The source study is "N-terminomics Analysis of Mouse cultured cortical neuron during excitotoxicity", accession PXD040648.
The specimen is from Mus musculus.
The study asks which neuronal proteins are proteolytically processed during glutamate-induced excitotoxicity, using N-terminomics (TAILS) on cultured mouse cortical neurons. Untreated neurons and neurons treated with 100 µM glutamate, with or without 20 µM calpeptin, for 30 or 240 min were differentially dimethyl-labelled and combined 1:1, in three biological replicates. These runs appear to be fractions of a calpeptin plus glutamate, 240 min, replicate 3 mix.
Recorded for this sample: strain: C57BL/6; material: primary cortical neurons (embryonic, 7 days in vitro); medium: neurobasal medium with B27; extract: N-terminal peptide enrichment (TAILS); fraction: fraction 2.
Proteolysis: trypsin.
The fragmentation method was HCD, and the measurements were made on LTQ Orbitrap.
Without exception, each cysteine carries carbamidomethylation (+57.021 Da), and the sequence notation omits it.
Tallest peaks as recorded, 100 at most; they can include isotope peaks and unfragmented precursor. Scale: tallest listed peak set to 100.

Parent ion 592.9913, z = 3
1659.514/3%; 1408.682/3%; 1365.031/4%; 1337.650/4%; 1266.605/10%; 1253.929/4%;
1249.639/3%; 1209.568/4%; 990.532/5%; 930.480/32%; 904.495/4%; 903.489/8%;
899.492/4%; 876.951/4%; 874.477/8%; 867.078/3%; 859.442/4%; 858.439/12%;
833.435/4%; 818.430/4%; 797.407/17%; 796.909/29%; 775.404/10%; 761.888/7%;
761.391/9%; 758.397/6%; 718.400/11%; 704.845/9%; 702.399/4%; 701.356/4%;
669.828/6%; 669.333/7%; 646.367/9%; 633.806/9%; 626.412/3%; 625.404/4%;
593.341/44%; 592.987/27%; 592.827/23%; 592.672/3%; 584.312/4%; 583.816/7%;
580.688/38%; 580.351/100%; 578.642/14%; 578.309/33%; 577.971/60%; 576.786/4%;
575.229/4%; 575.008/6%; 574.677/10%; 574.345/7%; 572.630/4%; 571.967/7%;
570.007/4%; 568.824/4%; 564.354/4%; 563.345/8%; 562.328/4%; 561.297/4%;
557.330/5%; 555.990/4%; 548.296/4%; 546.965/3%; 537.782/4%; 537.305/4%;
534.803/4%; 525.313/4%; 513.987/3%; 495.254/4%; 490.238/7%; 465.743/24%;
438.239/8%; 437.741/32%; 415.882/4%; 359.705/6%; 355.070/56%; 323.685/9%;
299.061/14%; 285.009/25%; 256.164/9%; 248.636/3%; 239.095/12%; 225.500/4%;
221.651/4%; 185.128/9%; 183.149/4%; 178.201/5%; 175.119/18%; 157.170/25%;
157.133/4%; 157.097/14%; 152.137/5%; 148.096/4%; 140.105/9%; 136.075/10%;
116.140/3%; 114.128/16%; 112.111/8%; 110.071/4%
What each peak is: 136.08 -> imm Y, 157.17 -> a1+, 175.12 -> y1+, 256.16 -> int. ALA, 323.69 -> y5++, 437.74 -> y7++, 438.24 -> y7++ 13C, 490.24 -> y4+, 495.25 -> y8++, 576.79 -> y9++, 625.40 -> b7+, 626.41 -> b7+ 13C, 633.81 -> y11++, 646.37 -> y5+, 669.33 -> y12++, 669.83 -> y12++ 13C, 704.85 -> y13++, 761.39 -> y14++, 761.89 -> y14++ 13C, 775.40 -> y6+, 796.91 -> y15++, 797.41 -> y15++ 13C, 874.48 -> y7+, 903.49 -> b9+, 904.50 -> b9+ 13C, 1209.57 -> y10+, 1266.61 -> y11+, 1337.65 -> y12+, 1408.68 -> y13+
Peptide call: (me2)-K(me2)ALAAGGYDVEK(me2)NNSR
Match confidence: probable, 90%
Other contenders: -
Modifications: dimethylation on the N-terminus, dimethylation on K1 and dimethylation on K12; Calculated mass: 1775.9530 Da; Share of listed intensity explained: 26%; Bond coverage: 13 of 15; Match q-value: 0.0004; Neutral mass: 1775.952 Da